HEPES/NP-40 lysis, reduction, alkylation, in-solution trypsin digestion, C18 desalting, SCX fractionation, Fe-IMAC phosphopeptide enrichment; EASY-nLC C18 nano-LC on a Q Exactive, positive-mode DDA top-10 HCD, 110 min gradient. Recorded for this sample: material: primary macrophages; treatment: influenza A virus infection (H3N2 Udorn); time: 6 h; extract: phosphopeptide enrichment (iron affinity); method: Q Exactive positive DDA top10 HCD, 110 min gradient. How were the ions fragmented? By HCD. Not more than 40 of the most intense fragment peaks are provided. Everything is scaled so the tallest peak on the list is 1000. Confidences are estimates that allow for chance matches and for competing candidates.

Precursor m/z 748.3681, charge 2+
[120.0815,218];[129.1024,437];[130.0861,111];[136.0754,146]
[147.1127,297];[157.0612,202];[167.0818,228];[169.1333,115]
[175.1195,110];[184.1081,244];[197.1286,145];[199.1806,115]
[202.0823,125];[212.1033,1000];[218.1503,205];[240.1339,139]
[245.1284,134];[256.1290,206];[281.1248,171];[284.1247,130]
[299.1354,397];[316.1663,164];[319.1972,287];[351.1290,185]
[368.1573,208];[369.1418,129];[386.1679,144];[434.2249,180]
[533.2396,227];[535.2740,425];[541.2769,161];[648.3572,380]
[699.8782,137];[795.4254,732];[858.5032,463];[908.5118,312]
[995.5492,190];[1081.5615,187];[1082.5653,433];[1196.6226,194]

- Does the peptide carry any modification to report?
  No, there is none to report.

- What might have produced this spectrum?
  SDPNSSIFLTDTAK - firm, 99%

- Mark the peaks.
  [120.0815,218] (immonium F);[129.1024,437] (y1-H2O+);[130.0861,111] (y1-NH3+);[136.0754,146] (unknown)
[147.1127,297] (y1+);[157.0612,202] (unknown);[167.0818,228] (unknown);[169.1333,115] (unknown)
[175.1195,110] (unknown);[184.1081,244] (unknown);[197.1286,145] (unknown);[199.1806,115] (unknown)
[202.0823,125] (unknown);[212.1033,1000] (unknown);[218.1503,205] (y2+);[240.1339,139] (unknown)
[245.1284,134] (unknown);[256.1290,206] (unknown);[281.1248,171] (internal PNS-H2O);[284.1247,130] (unknown)
[299.1354,397] (internal PNS);[316.1663,164] (unknown);[319.1972,287] (y3+);[351.1290,185] (unknown)
[368.1573,208] (unknown);[369.1418,129] (unknown);[386.1679,144] (internal PNSS);[434.2249,180] (y4+)
[533.2396,227] (unknown);[535.2740,425] (y5+);[541.2769,161] (unknown);[648.3572,380] (y6+)
[699.8782,137] (unknown);[795.4254,732] (y7+);[858.5032,463] (unknown);[908.5118,312] (y8+)
[995.5492,190] (y9+);[1081.5615,187] (unknown);[1082.5653,433] (y10+);[1196.6226,194] (y11+)

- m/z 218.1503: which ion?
  It is y2+ at m/z 218.1503: the last 2 residues (AK), charge 1+.

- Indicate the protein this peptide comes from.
  Tryptophan--tRNA ligase, cytoplasmic (WARS1, P23381), residues 353 to 366.

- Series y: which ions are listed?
  y1, y2, y3, y4, y5, y6, y7, y8, y9, y10 and y11.